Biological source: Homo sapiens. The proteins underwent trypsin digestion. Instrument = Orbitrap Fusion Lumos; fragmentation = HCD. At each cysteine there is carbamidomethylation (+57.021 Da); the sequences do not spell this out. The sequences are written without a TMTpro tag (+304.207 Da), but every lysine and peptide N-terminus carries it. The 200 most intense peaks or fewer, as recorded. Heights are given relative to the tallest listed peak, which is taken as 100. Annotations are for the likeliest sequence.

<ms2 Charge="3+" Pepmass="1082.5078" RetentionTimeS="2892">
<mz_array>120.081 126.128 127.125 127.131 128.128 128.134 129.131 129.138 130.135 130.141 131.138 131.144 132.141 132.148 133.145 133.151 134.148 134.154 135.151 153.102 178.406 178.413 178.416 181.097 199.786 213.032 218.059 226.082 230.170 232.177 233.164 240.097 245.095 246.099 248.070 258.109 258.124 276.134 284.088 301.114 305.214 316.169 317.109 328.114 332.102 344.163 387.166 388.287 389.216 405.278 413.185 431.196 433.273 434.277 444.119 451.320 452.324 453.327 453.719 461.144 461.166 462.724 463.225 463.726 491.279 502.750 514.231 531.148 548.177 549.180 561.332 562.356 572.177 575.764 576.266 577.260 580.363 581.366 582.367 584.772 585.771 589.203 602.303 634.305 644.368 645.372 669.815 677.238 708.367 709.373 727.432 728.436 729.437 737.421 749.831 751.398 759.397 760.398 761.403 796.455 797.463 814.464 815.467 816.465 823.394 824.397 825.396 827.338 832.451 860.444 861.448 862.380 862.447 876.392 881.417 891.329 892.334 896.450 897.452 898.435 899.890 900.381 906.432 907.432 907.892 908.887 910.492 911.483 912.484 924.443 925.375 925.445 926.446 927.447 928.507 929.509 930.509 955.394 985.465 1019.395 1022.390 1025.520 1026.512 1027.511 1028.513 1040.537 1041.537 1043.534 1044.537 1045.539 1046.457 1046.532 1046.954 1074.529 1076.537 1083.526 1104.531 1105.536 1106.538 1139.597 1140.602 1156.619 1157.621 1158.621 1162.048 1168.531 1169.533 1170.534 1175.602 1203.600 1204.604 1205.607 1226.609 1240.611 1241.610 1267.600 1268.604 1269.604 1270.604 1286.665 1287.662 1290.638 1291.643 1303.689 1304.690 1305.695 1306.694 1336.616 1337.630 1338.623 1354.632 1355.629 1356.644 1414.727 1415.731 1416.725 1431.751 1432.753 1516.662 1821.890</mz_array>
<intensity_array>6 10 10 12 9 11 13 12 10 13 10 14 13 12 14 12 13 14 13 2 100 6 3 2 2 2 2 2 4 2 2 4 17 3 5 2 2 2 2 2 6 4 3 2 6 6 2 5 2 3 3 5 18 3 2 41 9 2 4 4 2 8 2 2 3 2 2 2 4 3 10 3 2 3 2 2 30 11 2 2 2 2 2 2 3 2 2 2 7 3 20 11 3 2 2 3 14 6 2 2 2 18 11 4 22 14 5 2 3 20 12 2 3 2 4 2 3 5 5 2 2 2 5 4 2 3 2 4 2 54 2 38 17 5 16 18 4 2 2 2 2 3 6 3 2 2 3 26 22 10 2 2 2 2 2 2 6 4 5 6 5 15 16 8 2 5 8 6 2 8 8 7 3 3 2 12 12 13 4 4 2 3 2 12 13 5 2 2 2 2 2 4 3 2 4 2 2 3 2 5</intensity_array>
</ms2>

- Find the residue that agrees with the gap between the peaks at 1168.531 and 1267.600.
  The interval measures 99.069 and matches valine (V), residue mass 99.068.

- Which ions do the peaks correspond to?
  924.443: b5+; 451.320: y1+; 925.445: b5+ 13C; 580.363: y2+; 1043.534: y6+; 1044.537: y6+ 13C; 823.394: b4+; 727.432: y3+; 860.444: b5-CH4SO+; 814.464: y4+; 929.509: y5+ 13C; 433.273: b1+; 926.446: b5+ 13C2; 245.095: int. PM(+15.99); 928.507: y5+; 1157.621: y7+ 13C; 1156.619: y7+; 134.154: reporter; 133.145: reporter; 824.397: b4+ 13C; 759.397: b4-CH4SO+; 131.144: reporter; 132.141: reporter; 134.148: reporter; 135.151: reporter; 129.131: reporter; 130.141: reporter; 1269.604: b8+ 13C2; 1304.690: y8+ 13C; 1268.604: b8+ 13C; 129.138: reporter; 133.151: reporter; 1303.689: y8+; 132.148: reporter; 1267.600: b8+; 127.131: reporter; 861.448: b5-CH4SO+ 13C; 128.134: reporter; 581.366: y2+ 13C; 728.436: y3+ 13C; 815.467: y4+ 13C; 130.135: reporter; 561.332: b2+; 131.138: reporter; 127.125: reporter; 1045.539: y6+ 13C2; 126.128: reporter; 128.128: reporter; 452.324: y1+ 13C; 1203.600: b8-CH4SO+; 1204.604: b8-CH4SO+ 13C; 1158.621: y7+ 13C2; 1169.533: b7+ 13C; 1205.607: b8-CH4SO+ 13C2; 708.367: b3+; 1170.534: b7+ 13C2; 1139.597: y7-NH3+; 1026.512: y6-NH3+; 760.398: b4-CH4SO+ 13C; 305.214: intact tag; 120.081: immonium F; 1104.531: b7-CH4SO+; 332.102: int. CGN; 344.163: int. PM(+15.99)V; 1168.531: b7+; 927.447: b5+ 13C3; 825.396: b4+ 13C2; 1140.602: y7-NH3+ 13C; 431.196: int. PM(+15.99)VS; 897.452: a5+ 13C; 248.070: int. SC; 1305.695: y8+ 13C2; 906.432: b5-H2O+; 1106.538: b7-CH4SO+ 13C2; 896.450: a5+; 240.097: int. EQ-H2O; 461.144: int. CGNE; 816.465: y4+ 13C2; 1270.604: b8+ 13C3; 907.432: b5-H2O+ 13C; 911.483: y5-NH3+; 1355.629: b9+ 13C; 1105.536: b7-CH4SO+ 13C; 930.509: y5+ 13C2; 1286.665: y8-NH3+; 1027.511: y6-NH3+ 13C; 862.447: b5-CH4SO+ 13C2; 1025.520: y6-H2O+; 562.356: y2-H2O+; 1356.644: b9+ 13C2; 405.278: a1+; 1432.753: y9+ 13C; 729.437: y3+ 13C2; 434.277: b1+ 13C; 317.109: int. DNS; 1290.638: b9-CH4SO+; 246.099: int. PM(+15.99) 13C; 709.373: b3+ 13C; 644.368: b3-CH4SO+; 276.134: int. QF; 1354.632: b9+; 761.403: b4-CH4SO+ 13C2; 1337.630: b9-H2O+ 13C; 1306.694: y8+ 13C3; 1336.616: b9-H2O+; 1287.662: y8-NH3+ 13C; 301.114: int. GNE; 582.367: y2+ 13C2; 1414.727: y9-NH3+; 453.327: y1+ 13C2; 645.372: b3-CH4SO+ 13C; 1028.513: y6-NH3+ 13C2; 218.059: int. CG; 1338.623: b9-H2O+ 13C2; 1431.751: y9+; 389.216: int. QFL; 910.492: y5-H2O+; 258.109: int. EQ; 797.463: y4-H2O+ 13C; 1291.643: b9-CH4SO+ 13C; 796.455: y4-H2O+; 912.484: y5-NH3+ 13C

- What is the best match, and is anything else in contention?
  QQM(+15.99)DTPM(+15.99)VSCGNEQFLDNSFEK
How sure: 99%

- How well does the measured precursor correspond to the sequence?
  Calculated m/z: 1082.5063; error: +1.3 ppm.